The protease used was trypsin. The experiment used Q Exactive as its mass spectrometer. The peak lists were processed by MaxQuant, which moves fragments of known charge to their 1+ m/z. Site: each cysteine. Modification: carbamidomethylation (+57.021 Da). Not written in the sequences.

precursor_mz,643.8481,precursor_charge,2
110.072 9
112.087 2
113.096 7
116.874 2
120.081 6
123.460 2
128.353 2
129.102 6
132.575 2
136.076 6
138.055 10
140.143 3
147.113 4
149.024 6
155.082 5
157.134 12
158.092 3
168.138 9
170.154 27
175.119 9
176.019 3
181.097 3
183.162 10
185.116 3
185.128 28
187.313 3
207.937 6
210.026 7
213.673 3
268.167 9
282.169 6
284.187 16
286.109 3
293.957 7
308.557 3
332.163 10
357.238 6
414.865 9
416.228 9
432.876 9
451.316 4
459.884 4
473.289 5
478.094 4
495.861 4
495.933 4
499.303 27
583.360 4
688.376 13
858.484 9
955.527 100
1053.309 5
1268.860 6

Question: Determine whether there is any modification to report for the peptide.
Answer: Yes, the peptide bears oxidation on M3.

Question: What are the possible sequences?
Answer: LAM[Oxidation]PGLNTLANR [near certain]

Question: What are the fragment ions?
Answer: 112.087 immonium R-NH3, 157.134 a2+, 158.092 y1-NH3+, 175.119 y1+, 185.128 b2+, 268.167 b3-CH4SO+, 332.163 b3+, 473.289 y4+, 688.376 y6+, 858.484 y8+, 955.527 y9+